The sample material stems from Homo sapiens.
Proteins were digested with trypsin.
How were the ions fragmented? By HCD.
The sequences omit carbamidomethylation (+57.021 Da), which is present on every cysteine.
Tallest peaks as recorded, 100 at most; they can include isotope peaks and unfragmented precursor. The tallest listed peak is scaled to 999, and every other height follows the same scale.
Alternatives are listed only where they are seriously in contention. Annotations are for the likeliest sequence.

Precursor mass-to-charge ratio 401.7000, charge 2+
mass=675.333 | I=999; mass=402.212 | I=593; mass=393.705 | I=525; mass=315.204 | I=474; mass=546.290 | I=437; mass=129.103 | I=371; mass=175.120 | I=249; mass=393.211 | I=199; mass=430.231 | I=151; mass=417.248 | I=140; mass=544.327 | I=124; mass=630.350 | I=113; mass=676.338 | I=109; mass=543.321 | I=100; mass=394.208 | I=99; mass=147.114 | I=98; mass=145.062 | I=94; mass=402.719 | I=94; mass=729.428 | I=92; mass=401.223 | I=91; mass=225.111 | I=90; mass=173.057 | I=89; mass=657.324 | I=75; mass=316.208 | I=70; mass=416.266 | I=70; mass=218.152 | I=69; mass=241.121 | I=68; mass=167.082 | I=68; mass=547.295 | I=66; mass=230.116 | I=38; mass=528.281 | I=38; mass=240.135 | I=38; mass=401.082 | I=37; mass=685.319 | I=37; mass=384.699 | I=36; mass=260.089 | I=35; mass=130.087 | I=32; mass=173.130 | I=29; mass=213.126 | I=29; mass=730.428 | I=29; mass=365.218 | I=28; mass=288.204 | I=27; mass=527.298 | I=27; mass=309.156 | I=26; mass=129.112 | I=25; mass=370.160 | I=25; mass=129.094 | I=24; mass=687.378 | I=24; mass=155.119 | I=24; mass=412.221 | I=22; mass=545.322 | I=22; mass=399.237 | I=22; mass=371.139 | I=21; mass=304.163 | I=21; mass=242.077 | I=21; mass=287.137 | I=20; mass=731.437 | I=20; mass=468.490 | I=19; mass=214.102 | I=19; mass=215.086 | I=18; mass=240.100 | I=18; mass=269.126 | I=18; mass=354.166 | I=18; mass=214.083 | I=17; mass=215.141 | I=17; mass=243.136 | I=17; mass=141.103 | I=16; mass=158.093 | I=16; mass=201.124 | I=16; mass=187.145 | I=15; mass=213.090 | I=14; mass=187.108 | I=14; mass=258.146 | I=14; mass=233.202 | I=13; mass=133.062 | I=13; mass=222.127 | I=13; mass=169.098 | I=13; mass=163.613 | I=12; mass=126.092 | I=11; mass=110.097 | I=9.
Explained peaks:
m/z 147.114: y1
m/z 218.152: y2
m/z 315.204: y3
m/z 430.231: y4
m/z 543.321: y5
m/z 630.350: y6
m/z 687.378: y7
m/z 173.057: b2
m/z 260.089: b3
m/z 129.103: y1-H2O
m/z 130.087: y1-NH3
m/z 201.124: y2-NH3
m/z 412.221: y4-H2O
m/z 242.077: b3-H2O
m/z 145.062: a2
m/z 240.135: int(GSL-H2O)
m/z 258.146: int(GSL)
m/z 316.208: y3 iso1
Leading candidate: N[+0.9840]GSLDPAK, 90%
Formula: C33H55N9O14 | Monoisotopic mass: 801.3868 Da | Precursor mass error: -1.7 ppm | Matched intensity: 26% | Measured neutral mass: 801.385 Da